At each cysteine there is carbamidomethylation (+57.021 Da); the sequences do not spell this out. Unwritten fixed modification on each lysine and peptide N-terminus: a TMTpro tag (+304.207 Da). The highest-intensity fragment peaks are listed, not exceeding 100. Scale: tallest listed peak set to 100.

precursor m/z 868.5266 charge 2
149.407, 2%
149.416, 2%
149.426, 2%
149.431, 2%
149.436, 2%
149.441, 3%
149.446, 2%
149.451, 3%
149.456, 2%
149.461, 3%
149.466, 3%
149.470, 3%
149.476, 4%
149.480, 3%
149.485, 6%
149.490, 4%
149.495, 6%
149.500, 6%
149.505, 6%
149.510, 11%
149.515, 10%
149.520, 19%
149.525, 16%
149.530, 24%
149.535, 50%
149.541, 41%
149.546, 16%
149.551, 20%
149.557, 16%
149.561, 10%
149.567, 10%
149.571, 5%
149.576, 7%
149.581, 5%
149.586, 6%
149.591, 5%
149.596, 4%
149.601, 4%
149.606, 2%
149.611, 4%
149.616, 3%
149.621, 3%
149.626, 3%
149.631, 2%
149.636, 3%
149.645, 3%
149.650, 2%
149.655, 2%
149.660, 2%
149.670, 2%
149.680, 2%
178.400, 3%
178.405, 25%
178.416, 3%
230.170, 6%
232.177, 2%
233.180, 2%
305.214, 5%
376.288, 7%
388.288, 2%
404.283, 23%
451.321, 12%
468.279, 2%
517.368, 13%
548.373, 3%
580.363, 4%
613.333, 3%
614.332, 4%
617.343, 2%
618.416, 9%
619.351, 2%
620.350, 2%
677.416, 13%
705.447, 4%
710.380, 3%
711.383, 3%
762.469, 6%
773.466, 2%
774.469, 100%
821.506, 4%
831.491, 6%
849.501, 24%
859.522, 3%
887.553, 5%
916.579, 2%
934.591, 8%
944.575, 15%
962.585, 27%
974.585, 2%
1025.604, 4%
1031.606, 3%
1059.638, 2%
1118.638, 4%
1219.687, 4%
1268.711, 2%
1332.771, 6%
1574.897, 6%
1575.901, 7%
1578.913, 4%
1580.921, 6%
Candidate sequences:
- VLTSGSLPPEK: firm, 99%
Modified residues: only the fixed ones; Calculated mass: 1735.0377 Da; Mass error: +0.6 ppm; Protein: Cleavage stimulation factor subunit 3 (CSTF3, Q12996); Protein's organism: Homo sapiens; Neutral mass: 1735.039 Da; Order not shown by the fragments: none
What each peak is: y1 451.321, y2 580.363, y3 677.416, y4 774.469, y5 887.553, y6 974.585, y7 1031.606, y8 1118.638, y9 1219.687, y10 1332.771, b1 404.283, b2 517.368, b3 618.416, b4 705.447, b5 762.469, b6 849.501, b7 962.585, b8 1059.638, b6-H2O 831.491, b7-H2O 944.575, a1 376.288, a6 821.506, a7 934.591, precursor-H2O++ 859.522, intact tag 305.214

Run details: Species sampled: Homo sapiens. Protein cleavage by trypsin. Instrument: Orbitrap Fusion Lumos (fragmentation by HCD).